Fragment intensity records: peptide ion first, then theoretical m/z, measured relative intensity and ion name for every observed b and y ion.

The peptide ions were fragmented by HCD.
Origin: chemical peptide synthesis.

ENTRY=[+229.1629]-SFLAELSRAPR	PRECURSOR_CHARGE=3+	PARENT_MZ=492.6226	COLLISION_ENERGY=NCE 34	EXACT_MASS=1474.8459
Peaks
175.12:160 [y1]
250.16:20 [y4^2+]
272.17:110 [y2]
293.67:40 [y5^2+]
317.20:60 [b1]
343.21:170 [y3]
350.22:1000 [y6^2+]
414.74:20 [y7^2+]
450.26:60 [y8^2+]
464.27:350 [b2]
506.80:60 [y9^2+]
567.33:130 [b8^2+]
577.35:340 [b3]
580.33:90 [y10^2+]
586.34:30 [y5]
602.85:60 [b9^2+]
648.39:320 [b4]
651.37:110 [b10^2+]
699.43:20 [y6]
777.43:380 [b5]
890.52:20 [b6]

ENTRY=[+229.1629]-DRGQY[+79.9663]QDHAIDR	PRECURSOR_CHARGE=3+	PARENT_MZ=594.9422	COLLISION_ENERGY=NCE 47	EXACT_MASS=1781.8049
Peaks
175.12:1000 [y1]
251.15:130 [b2^2+]
279.66:40 [b3^2+]
290.15:140 [y2]
306.17:50 [y5^2+]
343.69:120 [b4^2+]
345.20:180 [b1]
403.23:170 [y3]
465.21:100 [b5^2+]
474.27:320 [y4]
501.30:30 [b2]
529.24:140 [b6^2+]
558.32:130 [b3]
586.75:520 [b7^2+]
611.33:440 [y5]
655.28:60 [b8^2+]
686.38:30 [b4]
726.35:70 [y6]
854.41:40 [y7]
1057.47:30 [b6]
1172.49:30 [b7]

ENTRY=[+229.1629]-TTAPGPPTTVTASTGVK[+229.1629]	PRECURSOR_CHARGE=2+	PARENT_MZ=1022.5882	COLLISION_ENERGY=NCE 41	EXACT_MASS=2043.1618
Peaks
331.22:470 [b1]
376.28:600 [y1]
432.27:1000 [b2]
503.30:810 [b3]
532.37:300 [y3]
600.36:70 [b4]
633.41:220 [y4]
657.38:360 [b5]
694.40:120 [y12^2+]
720.45:250 [y5]
754.43:30 [b6]
771.44:10 [y14^2+]
791.48:190 [y6]
892.53:260 [y7]
952.53:20 [b8]
991.60:90 [y8]
1053.58:40 [b9]
1092.65:50 [y9]
1152.65:20 [b10]
1193.69:30 [y10]
1290.75:70 [y11]
1387.80:60 [y12]
1444.82:20 [y13]
1541.87:40 [y14]

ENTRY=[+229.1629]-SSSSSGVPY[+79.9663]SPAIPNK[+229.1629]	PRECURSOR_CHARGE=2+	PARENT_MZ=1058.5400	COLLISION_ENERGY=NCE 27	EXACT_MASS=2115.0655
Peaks
317.20:30 [b1]
376.28:70 [y1]
404.23:30 [b2]
491.27:30 [b3]
578.30:40 [b4]
587.37:1000 [y3]
648.33:10 [y9^2+]
665.33:50 [b5]
700.46:110 [y4]
722.35:70 [b6]
821.42:660 [b7]
868.55:100 [y6]
955.58:40 [y7]
1161.50:30 [b9]
1248.53:40 [b10]
1295.66:260 [y9]
1394.73:10 [y10]
1416.62:50 [b12]
1451.75:10 [y11]
1529.71:210 [b13]
1538.78:10 [y12]

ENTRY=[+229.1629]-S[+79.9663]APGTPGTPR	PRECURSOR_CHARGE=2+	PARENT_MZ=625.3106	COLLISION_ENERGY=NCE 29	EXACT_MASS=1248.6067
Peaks
175.12:700 [y1]
272.17:340 [y2]
373.22:60 [y3]
391.71:20 [y8^2+]
397.17:660 [b1]
468.21:250 [b2]
527.29:1000 [y5]
622.28:50 [b4]
628.34:50 [y6]
723.33:100 [b5]
782.42:650 [y8]
853.45:430 [y9]
1075.50:130 [b9]

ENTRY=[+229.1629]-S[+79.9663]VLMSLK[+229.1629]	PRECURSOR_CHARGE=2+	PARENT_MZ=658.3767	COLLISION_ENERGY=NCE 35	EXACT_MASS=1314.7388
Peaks
376.28:1000 [y1]
397.17:600 [b1]
489.36:300 [y2]
496.24:60 [b2]
576.39:800 [y3]
707.43:650 [y4]
740.36:230 [b4]
820.52:560 [y5]
919.58:530 [y6]

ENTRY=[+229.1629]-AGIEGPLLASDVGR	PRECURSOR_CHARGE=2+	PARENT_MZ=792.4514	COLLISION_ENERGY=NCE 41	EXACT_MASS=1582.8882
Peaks
175.12:410 [y1]
232.14:100 [y2]
301.21:360 [b1]
331.21:1000 [y3]
358.23:450 [b2]
446.24:60 [y4]
471.31:260 [b3]
533.27:40 [y5]
600.36:270 [b4]
604.30:70 [y6]
657.38:440 [b5]
717.39:50 [y7]
754.43:50 [b6]
830.47:20 [y8]
867.51:260 [b7]
927.53:60 [y9]
980.60:60 [b8]
984.55:220 [y10]
1051.63:20 [b9]
1113.59:70 [y11]
1226.67:20 [y12]
1253.69:50 [b11]
1283.70:80 [y13]

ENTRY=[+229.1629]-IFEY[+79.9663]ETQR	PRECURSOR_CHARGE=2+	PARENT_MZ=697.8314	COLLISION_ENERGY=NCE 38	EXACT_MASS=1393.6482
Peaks
175.12:1000 [y1]
303.18:230 [y2]
343.25:930 [b1]
404.23:380 [y3]
490.32:330 [b2]
533.27:70 [y4]
619.37:640 [b3]
776.30:220 [y5]
862.39:270 [b4]
905.34:90 [y6]
991.44:330 [b5]
1052.41:610 [y7]
1092.49:100 [b6]

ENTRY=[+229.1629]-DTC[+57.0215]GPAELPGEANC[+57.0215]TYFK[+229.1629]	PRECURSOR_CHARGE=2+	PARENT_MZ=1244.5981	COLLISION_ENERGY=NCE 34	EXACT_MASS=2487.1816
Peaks
345.20:500 [b1]
376.28:350 [y1]
446.24:170 [b2]
523.34:350 [y2]
606.28:220 [b3]
663.30:240 [b4]
686.41:230 [y3]
708.34:100 [y10^2+]
787.46:240 [y4]
831.39:150 [b6]
960.43:1000 [b7]
1061.53:120 [y6]
1073.51:900 [b8]
1132.57:280 [y7]
1356.63:160 [b11]
1415.68:990 [y10]
1528.77:120 [y11]

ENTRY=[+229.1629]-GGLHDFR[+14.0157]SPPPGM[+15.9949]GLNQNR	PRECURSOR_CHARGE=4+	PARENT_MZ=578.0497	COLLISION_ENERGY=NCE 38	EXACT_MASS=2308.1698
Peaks
175.12:140 [y1]
287.19:30 [b1]
289.16:80 [y2]
297.68:110 [b4^2+]
342.86:30 [b7^3+]
344.21:50 [b2]
355.20:150 [b5^2+]
371.87:210 [b8^3+]
404.22:650 [b9^3+]
417.22:170 [y3]
428.73:30 [b6^2+]
436.57:210 [b10^3+]
457.30:250 [b3]
487.93:250 [b12^3+]
513.79:60 [b7^2+]
531.26:880 [y4]
536.94:70 [b13^3+]
550.27:20 [y10^2+]
557.30:310 [b8^2+]
594.36:40 [b4]
605.83:80 [b9^2+]
644.35:160 [y5]
654.36:120 [b10^2+]
701.37:590 [y6]
709.38:310 [b5]
731.39:1000 [b12^2+]
804.91:60 [b13^2+]
833.42:140 [b14^2+]
848.40:40 [y7]
905.43:90 [y8]
1002.48:50 [y9]